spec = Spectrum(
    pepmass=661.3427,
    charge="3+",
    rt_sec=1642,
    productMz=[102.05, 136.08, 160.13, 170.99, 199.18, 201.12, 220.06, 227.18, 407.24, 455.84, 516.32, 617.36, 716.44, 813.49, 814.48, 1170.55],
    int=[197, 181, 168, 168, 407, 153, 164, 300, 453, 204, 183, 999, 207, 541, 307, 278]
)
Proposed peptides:
- IIVGYTYDDEPVTAGQLK [90%]
Molecular formula: C90H140N20O30
Calculated monoisotopic mass: 1981.0044 Da
Explained intensity: 74%
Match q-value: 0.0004
Precursor neutral mass: 1981.006 Da
Residues the ladder does not order: V3-E10, A14-K18
Fragment assignments: imm E = 102.05, imm Y = 136.08, a2 = 199.18, internal VT = 201.12, b2 = 227.18, y8^2+ = 407.24, y5 = 516.32, y6 = 617.36, y7 = 716.44, y8 = 813.49

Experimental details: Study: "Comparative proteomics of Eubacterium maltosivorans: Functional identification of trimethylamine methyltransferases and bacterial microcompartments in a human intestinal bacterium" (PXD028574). The sample was taken from Eubacterium maltosivorans. Recorded for this sample: material: cells; medium: basal medium with 2.5 g/L peptone and 2.5 g/L yeast extract; time: late exponential phase. The sample was digested using trypsin. Instrument = Orbitrap Exploris 480; fragmentation = HCD.